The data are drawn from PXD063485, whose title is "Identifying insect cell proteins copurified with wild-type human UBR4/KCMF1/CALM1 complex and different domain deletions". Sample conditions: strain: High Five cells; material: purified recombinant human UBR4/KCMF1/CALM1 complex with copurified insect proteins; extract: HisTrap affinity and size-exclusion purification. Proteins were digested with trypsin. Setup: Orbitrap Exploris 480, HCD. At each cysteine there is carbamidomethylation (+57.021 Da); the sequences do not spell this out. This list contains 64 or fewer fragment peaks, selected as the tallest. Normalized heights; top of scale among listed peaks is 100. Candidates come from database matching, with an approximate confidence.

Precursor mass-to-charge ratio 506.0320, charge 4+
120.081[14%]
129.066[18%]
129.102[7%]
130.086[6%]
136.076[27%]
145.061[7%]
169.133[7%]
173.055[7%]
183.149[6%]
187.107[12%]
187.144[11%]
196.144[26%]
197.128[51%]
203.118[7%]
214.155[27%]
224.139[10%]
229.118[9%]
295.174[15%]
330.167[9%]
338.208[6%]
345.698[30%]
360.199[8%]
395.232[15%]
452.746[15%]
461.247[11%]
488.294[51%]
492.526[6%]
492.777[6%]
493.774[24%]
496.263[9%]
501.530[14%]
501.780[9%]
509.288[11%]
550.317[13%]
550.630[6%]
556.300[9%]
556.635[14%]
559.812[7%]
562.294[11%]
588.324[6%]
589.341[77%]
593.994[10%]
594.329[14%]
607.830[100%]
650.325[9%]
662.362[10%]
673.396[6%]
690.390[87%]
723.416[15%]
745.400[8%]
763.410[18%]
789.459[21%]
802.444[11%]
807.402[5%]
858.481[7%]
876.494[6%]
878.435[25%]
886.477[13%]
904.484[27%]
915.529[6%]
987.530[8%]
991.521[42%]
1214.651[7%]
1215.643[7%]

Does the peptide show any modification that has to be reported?
No, none to report.

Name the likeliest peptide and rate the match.
QILARTGYTLDVTTGQRK
Certainty: firm

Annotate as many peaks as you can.
129.102 (y1-H2O), 130.086 (y1-NH3), 136.076 (imm. Y), 214.155 (a2), 224.139 (b2-H2O), 229.118 (internal-LD), 295.174 (y5++), 330.167 (internal-TLD), 338.208 (b3-NH3), 345.698 (y6++), 395.232 (y7++), 452.746 (y8++), 488.294 (y4), 493.774 (b9-H2O++), 501.530 (parent-H2O++++), 501.780 (parent-NH3++++), 509.288 (y9++), 550.317 (b10-H2O++), 556.300 (y15+++), 556.635 (y15+++ isotope), 559.812 (y10++), 589.341 (y5), 593.994 (y16+++), 594.329 (y16+++ isotope), 607.830 (b11-H2O++), 690.390 (y6), 723.416 (b7-NH3), 789.459 (y7), 886.477 (b8-NH3), 904.484 (y8), 987.530 (b9-NH3), 1214.651 (b11-H2O), 1215.643 (b11-NH3)

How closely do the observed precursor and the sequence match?
By calculation the m/z is 506.0339, which means an error of -3.8 ppm.